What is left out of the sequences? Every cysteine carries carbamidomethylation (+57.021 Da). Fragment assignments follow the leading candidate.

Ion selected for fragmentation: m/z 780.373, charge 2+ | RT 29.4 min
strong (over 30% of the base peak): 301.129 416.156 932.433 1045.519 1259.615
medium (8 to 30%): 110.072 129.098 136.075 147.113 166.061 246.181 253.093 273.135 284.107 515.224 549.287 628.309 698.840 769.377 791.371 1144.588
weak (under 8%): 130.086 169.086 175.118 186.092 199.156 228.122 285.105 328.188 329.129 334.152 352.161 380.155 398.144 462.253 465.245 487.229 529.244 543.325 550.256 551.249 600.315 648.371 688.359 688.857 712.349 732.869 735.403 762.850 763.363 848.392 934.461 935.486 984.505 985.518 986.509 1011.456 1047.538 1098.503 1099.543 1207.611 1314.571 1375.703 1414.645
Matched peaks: 110.072: imm. H; 130.086: y1-NH3; 136.075: imm. Y; 147.113: y1; 246.181: y2; 253.093: int. HD; 273.135: a2; 301.129: b2; 328.188: int. DVL; 352.161: int. HDV; 398.144: b3-H2O; 416.156: b3; 462.253: y4; 465.245: int. HDVL; 487.229: a4; 515.224: b4; 549.287: y5; 600.315: a5; 628.309: b5; 698.840: y12++; 712.349: y6; 769.377: y7; 791.371: b6; 848.392: b7; 932.433: y8; 1011.456: b8; 1045.519: y9; 1144.588: y10; 1259.615: y11; 1314.571: b11
Candidate: YHDVLYGYSSEVK 0.99
Mods: none; Chemical formula: C72H102N16O23; Share of listed intensity explained: 75%; Backbone bonds with an ion: 11 of 12; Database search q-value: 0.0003; Observed mass: 1558.731 Da

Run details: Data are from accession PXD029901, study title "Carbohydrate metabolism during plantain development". Species: Musa AAB Group. The sample: material: fruit pulp; extract: phenol extraction, ammonium acetate precipitation, tryptic digest. Proteins were digested with trypsin. Analysis was carried out on Q Exactive.